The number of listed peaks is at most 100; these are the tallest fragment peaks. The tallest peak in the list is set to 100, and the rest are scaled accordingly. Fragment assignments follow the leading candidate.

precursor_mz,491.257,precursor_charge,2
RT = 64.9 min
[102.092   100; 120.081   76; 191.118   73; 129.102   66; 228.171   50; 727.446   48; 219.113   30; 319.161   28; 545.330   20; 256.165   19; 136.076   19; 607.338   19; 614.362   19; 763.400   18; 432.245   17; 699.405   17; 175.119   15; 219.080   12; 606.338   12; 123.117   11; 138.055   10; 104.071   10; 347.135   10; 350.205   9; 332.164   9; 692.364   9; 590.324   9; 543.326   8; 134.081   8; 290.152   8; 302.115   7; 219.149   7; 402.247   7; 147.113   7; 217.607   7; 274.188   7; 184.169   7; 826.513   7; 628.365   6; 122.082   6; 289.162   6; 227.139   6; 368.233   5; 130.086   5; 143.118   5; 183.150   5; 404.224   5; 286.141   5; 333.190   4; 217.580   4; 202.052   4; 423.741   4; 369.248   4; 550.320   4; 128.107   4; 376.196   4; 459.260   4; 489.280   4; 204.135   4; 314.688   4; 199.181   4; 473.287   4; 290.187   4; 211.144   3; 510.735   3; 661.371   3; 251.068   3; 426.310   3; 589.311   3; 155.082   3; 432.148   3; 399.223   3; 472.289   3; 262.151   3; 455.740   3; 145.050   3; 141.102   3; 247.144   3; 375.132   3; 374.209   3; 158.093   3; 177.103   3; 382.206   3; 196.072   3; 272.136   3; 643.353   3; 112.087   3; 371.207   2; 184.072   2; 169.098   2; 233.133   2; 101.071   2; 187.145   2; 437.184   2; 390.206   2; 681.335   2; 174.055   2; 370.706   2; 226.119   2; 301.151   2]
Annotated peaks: F immonium = 120.081, y1-H2O = 129.102, y1-NH3 = 130.086, y1 = 147.113, a2 = 191.118, b2 = 219.113, a3 = 262.151, b3-H2O = 272.136, b3 = 290.152, y2-H2O = 301.151, y2 = 319.161, int. AM[Oxidation]I = 332.164, y6-CH4SO++ = 350.205, int. M[Oxidation]II = 374.209, y6++ = 382.206, int. IID[Carbamidomethyl] = 399.223, y7-CH4SO++ = 423.741, y3 = 432.245, b4 = 437.184, y7++ = 455.740, p-CH4SO++ = 459.260, y4 = 545.330, y5-CH4SO = 628.365, y5 = 692.364, y6-CH4SO = 699.405, y6 = 763.400
Putative peptide: AFAM[Oxidation]IID[Carbamidomethyl]K (prob. 75%)

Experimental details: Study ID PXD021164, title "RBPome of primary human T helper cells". The origin of the sample is Homo sapiens. The sample: material: CD4+ T helper cells (TH0 culture); treatment: UV crosslinking; extract: oligo-dT RNA interactome capture eluate, RNase treated. The proteins were cleaved with trypsin. Mass spectrometer Q Exactive HF, fragmentation HCD.